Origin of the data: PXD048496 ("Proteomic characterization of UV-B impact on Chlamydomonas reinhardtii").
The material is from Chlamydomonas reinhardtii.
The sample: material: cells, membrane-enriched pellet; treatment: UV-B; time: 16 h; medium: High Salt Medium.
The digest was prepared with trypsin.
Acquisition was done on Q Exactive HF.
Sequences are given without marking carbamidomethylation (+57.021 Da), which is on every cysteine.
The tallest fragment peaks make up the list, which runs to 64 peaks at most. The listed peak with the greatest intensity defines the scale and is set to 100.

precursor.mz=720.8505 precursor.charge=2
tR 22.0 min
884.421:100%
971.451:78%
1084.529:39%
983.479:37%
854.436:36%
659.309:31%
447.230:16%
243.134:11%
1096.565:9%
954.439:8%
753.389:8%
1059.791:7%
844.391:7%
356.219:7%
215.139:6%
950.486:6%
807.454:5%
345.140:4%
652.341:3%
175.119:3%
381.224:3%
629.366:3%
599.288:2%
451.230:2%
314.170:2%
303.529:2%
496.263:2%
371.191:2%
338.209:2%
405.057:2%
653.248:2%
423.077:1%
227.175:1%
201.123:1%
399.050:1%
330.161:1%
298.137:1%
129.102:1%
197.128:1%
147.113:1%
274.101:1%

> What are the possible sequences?
AASDLETTVNTYR
Confidence: firm, 99%

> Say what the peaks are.
983.479 y8 | 854.436 y7 | 1096.565 y9 | 753.389 y6 | 345.140 b4 | 652.341 y5 | 175.119 y1 | 274.101 int(ASD)
Likely also present: EILLSPQPDGSQR, 2+, precursor 720.38. Ions: 243.134 b2 | 356.219 b3 | 447.230 y4 | 659.309 y6 | 884.421 y8 | 971.451 y9